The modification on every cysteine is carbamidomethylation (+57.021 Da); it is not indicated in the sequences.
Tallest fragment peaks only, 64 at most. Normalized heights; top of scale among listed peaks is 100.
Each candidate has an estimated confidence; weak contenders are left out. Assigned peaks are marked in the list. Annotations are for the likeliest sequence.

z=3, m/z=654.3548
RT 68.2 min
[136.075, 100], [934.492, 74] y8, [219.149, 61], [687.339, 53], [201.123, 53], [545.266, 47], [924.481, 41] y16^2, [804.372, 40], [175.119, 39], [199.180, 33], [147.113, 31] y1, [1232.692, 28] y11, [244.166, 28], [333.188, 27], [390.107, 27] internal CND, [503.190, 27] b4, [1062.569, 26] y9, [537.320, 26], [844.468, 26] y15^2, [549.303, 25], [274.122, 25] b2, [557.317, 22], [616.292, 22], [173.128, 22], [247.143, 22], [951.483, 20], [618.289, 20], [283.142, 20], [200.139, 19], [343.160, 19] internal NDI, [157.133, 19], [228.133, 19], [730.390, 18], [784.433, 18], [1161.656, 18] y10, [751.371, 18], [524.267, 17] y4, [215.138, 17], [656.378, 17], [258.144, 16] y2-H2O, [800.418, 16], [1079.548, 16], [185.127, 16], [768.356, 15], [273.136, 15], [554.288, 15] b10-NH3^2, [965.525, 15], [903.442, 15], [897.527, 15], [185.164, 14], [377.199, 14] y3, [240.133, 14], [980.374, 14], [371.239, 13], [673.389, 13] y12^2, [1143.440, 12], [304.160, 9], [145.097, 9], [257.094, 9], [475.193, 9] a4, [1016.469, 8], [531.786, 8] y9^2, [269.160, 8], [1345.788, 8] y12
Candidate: ICNDIIAVKPDVVFTEK - 0.99
Chemical formula: C88H145N21O27S | Theoretical neutral mass: 1960.0339 Da | Precursor error: +4.4 ppm | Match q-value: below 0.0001 | Organism: Nasonia vitripennis | Measured neutral mass: 1960.043 Da

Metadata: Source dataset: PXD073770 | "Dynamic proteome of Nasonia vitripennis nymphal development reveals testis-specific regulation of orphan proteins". The sample is from Nasonia vitripennis. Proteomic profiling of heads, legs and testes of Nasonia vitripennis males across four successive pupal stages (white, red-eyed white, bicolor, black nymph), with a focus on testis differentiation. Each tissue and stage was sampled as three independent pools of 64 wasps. Cleaved with trypsin. Tandem mass spectra were obtained on Q Exactive HF.